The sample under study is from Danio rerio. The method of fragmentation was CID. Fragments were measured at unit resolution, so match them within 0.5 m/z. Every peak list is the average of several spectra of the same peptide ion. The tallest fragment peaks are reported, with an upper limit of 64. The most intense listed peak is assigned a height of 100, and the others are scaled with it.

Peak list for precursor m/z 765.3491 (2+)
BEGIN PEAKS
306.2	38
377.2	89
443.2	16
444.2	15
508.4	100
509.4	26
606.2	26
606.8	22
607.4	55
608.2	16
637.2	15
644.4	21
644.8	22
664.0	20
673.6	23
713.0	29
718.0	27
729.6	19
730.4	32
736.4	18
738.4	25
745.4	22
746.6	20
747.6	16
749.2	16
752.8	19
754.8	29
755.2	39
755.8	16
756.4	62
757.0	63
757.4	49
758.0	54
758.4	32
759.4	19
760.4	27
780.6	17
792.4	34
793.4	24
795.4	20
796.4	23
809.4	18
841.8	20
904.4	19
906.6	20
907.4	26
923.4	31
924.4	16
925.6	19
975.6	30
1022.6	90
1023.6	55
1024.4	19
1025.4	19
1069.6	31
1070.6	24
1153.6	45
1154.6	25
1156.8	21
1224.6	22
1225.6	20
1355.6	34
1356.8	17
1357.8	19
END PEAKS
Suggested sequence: (+42.01)-SIMSYNGGAVMAMR
Chance of being right: 99%
Elemental formula: C63H104N18O20S3
Calculated mass: 1528.6836 Da
Intensity explained: 47%
Bonds covered: 10 of 13
Residues the ladder does not order: S1-I2, M3-S4, G8-A9
Interpreted peaks: y2 = 306.2; y3 = 377.2; y4 = 508.4; y5 = 607.4; y8 = 792.4; y9 = 906.6; y10 = 1069.6; y12²⁺ = 644.4; b6 = 738.4; b7 = 795.4; b9 = 923.4; b10 = 1022.6; b11 = 1153.6; b12 = 1224.6; b13 = 1355.6; b4-H2O = 443.2; precursor-H2O²⁺ = 756.4; y4 M+1 = 509.4; b9 M+1 = 924.4; b10 M+1 = 1023.6; y10 M+1 = 1070.6; b11 M+1 = 1154.6; b12 M+1 = 1225.6